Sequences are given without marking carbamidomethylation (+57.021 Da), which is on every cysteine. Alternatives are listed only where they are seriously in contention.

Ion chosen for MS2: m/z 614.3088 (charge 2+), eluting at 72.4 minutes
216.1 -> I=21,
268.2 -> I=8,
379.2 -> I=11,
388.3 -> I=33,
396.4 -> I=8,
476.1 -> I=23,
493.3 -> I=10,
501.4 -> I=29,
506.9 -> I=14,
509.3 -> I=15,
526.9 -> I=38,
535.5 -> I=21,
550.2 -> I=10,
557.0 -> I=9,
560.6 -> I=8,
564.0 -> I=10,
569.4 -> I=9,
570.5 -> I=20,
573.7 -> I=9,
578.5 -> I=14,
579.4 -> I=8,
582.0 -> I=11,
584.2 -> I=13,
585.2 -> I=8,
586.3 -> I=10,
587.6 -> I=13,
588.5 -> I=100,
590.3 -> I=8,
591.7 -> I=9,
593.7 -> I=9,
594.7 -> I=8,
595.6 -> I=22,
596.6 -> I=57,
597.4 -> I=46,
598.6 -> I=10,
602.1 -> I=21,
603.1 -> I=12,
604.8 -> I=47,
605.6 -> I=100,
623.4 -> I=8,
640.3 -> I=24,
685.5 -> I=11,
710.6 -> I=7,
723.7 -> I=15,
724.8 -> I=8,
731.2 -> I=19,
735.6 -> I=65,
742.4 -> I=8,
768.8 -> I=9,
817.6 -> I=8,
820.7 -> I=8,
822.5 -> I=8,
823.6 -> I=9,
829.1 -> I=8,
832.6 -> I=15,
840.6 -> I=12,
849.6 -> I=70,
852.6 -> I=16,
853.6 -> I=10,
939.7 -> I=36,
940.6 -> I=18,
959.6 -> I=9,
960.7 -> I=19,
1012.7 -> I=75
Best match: TNYNFSINVR, 99%
PTMs: none | Elemental formula: C54H82N16O17 | Calculated mass: 1226.6044 Da | Cleavages seen: 7 of 9 | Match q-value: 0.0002 | Organism: Staphylococcus aureus | Precursor neutral mass: 1226.603 Da | Residues whose order the peaks leave open: N8-R10
Identified fragments: precursor-H2O²⁺ (605.6) | y(5) (588.5) | y(8) (1012.7) | y(7) (849.6) | y(6) (735.6) | y(3) (388.3) | y(4) (501.4) | b(5) (640.3) | b(2) (216.1) | y(5)-H2O (570.5) | y(8)²⁺ (506.9) | b(7) (840.6) | b(3) (379.2) | b(4) (493.3) | y(9)²⁺ (564.0) | b(5)-NH3 (623.4) | b(7)-H2O (822.5) | b(6)-NH3 (710.6)

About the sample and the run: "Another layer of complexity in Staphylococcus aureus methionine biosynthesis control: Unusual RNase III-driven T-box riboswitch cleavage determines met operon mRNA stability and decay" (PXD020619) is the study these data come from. The sample was prepared from Staphylococcus aureus subsp. aureus str. Newman. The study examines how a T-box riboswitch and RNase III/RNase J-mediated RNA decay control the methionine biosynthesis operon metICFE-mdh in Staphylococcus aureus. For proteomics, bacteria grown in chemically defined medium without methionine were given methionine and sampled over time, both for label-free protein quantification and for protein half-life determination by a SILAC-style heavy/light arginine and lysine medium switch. Protease used: trypsin. The peptide ions were fragmented by CID. Fragment masses are of low resolution, good to about 0.5 m/z.